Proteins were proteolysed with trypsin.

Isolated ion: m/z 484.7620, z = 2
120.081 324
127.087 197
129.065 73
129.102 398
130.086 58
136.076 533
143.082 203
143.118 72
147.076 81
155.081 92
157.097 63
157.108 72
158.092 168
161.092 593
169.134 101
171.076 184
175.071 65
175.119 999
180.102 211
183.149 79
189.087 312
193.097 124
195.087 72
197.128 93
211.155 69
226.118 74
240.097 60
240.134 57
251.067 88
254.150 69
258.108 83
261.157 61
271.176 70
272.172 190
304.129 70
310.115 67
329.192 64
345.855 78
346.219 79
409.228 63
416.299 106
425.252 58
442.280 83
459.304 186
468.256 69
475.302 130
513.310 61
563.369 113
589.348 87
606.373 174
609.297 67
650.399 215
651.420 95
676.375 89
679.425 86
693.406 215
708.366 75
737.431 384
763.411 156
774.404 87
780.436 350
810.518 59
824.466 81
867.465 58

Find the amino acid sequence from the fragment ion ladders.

For the precursor at m/z 484.7620 in charge state 2+, the neutral mass is 967.509 Da.

Here is the y series, read from the C-terminus and starting from water plus a proton (19.018):
y1 175.119: +156.101 = R
y2 346.219: +171.100 = K(+43.01)
y3 459.304: +113.085 = L/I
y4 606.373: +147.069 = F
y5 693.406: +87.033 = S
y6 780.436: +87.030 = S
y7 867.465: +87.029 = S
Taking the last y ion from MH+ leaves 101.05 = T

Record: peptide TSSSFLK[Carbamyl]R, matched; mass 967.509 Da, calculated. Telling L from I takes more than these masses.

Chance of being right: 90%
Fragment assignments:
175.119  y1
346.219  y2
459.304  y3
606.373  y4
693.406  y5
780.436  y6
867.465  y7
189.087  b2
157.108  y1-H2O
158.092  y1-NH3
329.192  y2-NH3
442.280  y3-NH3
589.348  y4-NH3
676.375  y5-NH3
763.411  y6-NH3
171.076  b2-H2O
258.108  b3-H2O
161.092  a2
147.076  int SS-CO
175.071  int SS
120.081  imm(F)